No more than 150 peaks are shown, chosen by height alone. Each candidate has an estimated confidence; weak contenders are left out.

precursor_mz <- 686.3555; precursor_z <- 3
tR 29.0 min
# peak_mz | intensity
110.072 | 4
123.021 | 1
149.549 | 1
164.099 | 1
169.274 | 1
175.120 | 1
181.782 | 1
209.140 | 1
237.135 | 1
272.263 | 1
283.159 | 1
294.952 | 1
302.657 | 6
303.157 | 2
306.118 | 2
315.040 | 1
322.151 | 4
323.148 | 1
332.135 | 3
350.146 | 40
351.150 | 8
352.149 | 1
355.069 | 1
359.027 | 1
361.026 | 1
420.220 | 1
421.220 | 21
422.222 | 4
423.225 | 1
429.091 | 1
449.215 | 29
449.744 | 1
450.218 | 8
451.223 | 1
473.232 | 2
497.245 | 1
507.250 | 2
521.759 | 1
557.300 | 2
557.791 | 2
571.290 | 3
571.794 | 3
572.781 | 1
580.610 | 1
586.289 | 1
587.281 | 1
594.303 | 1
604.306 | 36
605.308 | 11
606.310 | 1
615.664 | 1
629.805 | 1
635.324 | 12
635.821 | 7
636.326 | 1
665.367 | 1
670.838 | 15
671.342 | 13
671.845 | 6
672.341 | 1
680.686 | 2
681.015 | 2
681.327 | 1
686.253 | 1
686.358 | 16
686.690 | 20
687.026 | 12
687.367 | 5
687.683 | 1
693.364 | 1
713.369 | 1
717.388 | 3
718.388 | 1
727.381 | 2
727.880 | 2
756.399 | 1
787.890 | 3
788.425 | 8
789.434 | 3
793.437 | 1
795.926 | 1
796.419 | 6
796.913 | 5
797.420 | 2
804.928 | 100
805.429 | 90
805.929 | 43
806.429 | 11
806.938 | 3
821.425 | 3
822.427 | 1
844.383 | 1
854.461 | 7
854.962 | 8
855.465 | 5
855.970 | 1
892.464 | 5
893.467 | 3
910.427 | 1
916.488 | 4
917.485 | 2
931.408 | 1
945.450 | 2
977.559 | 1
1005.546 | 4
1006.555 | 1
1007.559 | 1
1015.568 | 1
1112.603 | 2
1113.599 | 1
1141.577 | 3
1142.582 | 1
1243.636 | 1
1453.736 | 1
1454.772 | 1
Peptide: [-17.0265]-QTHVPNREPVQALPSSASR (high)
Modified residues: cyclisation to pyroglutamate on the N-terminus
Formula: C87H141N29O29
Monoisotopic mass: 2056.0450 Da
Bonds covered: 13 of 18
Protein: RNA polymerase II elongation factor ELL3 (ELL3, Q9HB65)
Residues: 192-210
Observed mass: 2056.045 Da
Peak assignments: 110.072 [immonium H], 175.120 [y1], 209.140 [internal-HV-CO], 237.135 [internal-HV], 302.657 [y6^2], 303.157 [y6^2 iso1], 322.151 [a3], 332.135 [b3-H2O], 350.146 [b3], 351.150 [b3 iso1], 420.220 [y4], 421.220 [a4], 422.222 [a4 iso1], 423.225 [a4 iso2], 449.215 [b4], 449.744 [y9-H2O^2], 450.218 [b4 iso1], 451.223 [b4 iso2], 473.232 [b8^2], 497.245 [internal-PNRE], 507.250 [y5], 521.759 [b9^2], 571.290 [b10^2], 571.794 [b10^2 iso1], 586.289 [y6-H2O], 587.281 [y6-NH3], 594.303 [internal-PNREP], 604.306 [y6], 605.308 [y6 iso1], 606.310 [y6 iso2], 615.664 [y17^3], 635.324 [b11^2], 635.821 [b11^2 iso1], 636.326 [b11^2 iso2], 670.838 [b12^2], 671.342 [b12^2 iso1], 671.845 [b12^2 iso2], 672.341 [b12^2 iso3], 680.686 [precursor-NH3^3], 681.015 [precursor-NH3^3 iso1], 686.358 [precursor^3], 686.690 [precursor^3 iso1], 687.026 [precursor^3 iso2], 693.364 [internal-PNREPV], 717.388 [y7], 718.388 [y7 iso1], 727.381 [b13^2], 727.880 [b13^2 iso1], 756.399 [y14^2], 788.425 [y8], 789.434 [y8 iso1], 795.926 [y15-H2O^2], 796.419 [y15-NH3^2], 796.913 [y15-NH3^2 iso1], 797.420 [y15-NH3^2 iso2], 804.928 [y15^2], 805.429 [y15^2 iso1], 805.929 [y15^2 iso2], 806.429 [y15^2 iso3], 854.461 [y16^2], 854.962 [y16^2 iso1], 855.465 [y16^2 iso2], 855.970 [y16^2 iso3], 916.488 [y9], 917.485 [y9 iso1], 945.450 [b8], 1112.603 [y11], 1113.599 [y11 iso1], 1141.577 [b10], 1142.582 [b10 iso1]

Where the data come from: Species sampled: Homo sapiens. MS2 fragmentation method: HCD.